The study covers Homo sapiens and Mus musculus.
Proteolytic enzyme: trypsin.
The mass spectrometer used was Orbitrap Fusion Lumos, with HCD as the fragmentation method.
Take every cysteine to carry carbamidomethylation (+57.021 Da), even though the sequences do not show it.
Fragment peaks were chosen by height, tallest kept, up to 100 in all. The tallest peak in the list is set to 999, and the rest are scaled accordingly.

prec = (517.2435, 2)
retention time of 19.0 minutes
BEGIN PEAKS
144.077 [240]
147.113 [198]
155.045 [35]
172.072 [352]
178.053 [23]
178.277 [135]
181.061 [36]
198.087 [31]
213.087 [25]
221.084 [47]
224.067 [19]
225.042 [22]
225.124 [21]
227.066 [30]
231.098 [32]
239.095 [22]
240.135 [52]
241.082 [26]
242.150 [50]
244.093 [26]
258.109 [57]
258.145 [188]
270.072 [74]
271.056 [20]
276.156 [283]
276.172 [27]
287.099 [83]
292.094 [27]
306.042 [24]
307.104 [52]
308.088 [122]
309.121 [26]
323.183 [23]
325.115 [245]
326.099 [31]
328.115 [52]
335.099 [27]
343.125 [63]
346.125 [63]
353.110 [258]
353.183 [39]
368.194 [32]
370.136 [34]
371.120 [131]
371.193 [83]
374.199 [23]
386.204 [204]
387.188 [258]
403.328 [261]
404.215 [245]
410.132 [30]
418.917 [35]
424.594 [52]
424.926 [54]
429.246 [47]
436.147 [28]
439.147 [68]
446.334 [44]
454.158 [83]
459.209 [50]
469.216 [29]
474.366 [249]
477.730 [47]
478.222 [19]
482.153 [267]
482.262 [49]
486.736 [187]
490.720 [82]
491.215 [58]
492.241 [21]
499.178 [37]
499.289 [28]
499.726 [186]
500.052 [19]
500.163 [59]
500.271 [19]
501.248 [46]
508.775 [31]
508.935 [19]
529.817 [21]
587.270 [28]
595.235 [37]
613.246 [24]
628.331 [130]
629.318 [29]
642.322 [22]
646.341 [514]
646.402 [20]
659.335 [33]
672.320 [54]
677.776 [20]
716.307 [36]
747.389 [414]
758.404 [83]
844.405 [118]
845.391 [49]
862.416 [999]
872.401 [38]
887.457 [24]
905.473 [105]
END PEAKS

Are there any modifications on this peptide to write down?
Yes, as follows: carbamylation on the N-terminus.

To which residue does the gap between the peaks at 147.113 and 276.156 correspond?
They sit 129.043 apart, and that matches glutamate (E) (residue mass 129.043).

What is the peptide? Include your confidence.
(+43.01)-QDTELQEK (0.85)

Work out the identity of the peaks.
y1 (147.113), y2 (276.156), y3 (404.215), y5 (646.341), y6 (747.389), y6++ (374.199), y7 (862.416), b1 (172.072), b2 (287.099), y2-H2O (258.145), y3-H2O (386.204), y3-NH3 (387.188), y4-H2O (499.289), y4-NH3 (500.271), y5-H2O (628.331), y5-NH3 (629.318), y7-H2O (844.405), y7-NH3 (845.391), b2-NH3 (270.072), b3-H2O (370.136), b3-NH3 (371.120), b4-H2O (499.178), b4-NH3 (500.163), b5-NH3 (613.246), a1 (144.077), int. TE-H2O (213.087), int. TE (231.098), int. LQ (242.150), int. QE (258.109), int. DTE-H2O (328.115), int. DTE (346.125), int. ELQ-H2O (353.183), int. ELQ (371.193), int. DTEL (459.209)

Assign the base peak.
You are looking at y7 at m/z 862.416, which corresponds to the last 7 residues (DTELQEK), charge 1+.